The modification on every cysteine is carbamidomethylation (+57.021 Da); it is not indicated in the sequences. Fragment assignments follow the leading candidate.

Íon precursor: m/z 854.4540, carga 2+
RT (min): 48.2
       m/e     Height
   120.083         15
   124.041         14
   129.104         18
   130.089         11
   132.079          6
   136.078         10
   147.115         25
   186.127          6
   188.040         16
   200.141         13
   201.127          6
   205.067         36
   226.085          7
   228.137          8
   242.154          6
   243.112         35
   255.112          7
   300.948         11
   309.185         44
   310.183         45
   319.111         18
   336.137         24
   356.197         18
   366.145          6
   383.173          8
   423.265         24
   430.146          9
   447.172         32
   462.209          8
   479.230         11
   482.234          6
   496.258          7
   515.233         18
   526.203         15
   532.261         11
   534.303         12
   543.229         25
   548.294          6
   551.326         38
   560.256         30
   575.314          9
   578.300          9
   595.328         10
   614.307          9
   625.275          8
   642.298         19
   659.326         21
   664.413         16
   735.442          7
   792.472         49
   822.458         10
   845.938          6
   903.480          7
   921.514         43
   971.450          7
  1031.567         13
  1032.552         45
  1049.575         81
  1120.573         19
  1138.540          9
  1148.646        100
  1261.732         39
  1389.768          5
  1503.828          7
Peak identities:
* 147.115 = y(1) +K
* 310.183 = y(2) +Y
* 423.265 = y(3) +L
* 551.326 = y(4) +Q
* 664.413 = y(5) +I
* 792.472 = y(7) +GA
* 921.514 = y(8) +E
* 1049.575 = y(9) +Q
* 1148.646 = y(10) +V
* 1261.732 = y(11) +L
* 1503.828 = y(13) +NQ
* 205.067 = b(2) +GM(ox)
* 319.111 = b(3) +N
* 447.172 = b(4) +Q
* 560.256 = b(5) +L
* 659.326 = b(6) +V
* 129.104 = y(1)-H2O
* 130.089 = y(1)-NH3
* 534.303 = y(4)-NH3
* 1031.567 = y(9)-H2O
* 1032.552 = y(9)-NH3
* 255.112 = b(3)-CH4SO
* 383.173 = b(4)-CH4SO
* 430.146 = b(4)-NH3
* 496.258 = b(5)-CH4SO
* 543.229 = b(5)-NH3
* 595.328 = b(6)-CH4SO
* 642.298 = b(6)-NH3
* 532.261 = a(5)
* 845.938 = precursor-NH3^2
* 200.141 = internal-VQ-CO
* 228.137 = internal-VQ
* 242.154 = internal-QL
* 243.112 = internal-NQ
* 356.197 = internal-NQL
* 136.078 = Y immonium
Candidates, best first:
- GM(ox)NQLVQEGAIQLYK (very strong)
Modifications: oxidation on M2; Calculated mass: 1706.8662 Da; Intensity explained: 74%; Cleavages seen: 12 of 14; Species: Carnobacterium maltaromaticum; Observed mass: 1706.893 Da; Order not shown by the fragments: G1-M2, G9-A10

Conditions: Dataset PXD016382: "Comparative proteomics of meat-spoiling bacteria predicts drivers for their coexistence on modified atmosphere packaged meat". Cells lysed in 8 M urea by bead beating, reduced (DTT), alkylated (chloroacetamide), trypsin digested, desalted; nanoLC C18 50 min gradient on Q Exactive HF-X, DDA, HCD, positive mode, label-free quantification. Recorded for this sample: material: bacterial cells; medium: meat simulation medium; time: exponential growth phase. Enzymatic digestion was performed using trypsin. Instrument and fragmentation method: Q Exactive HF-X, HCD.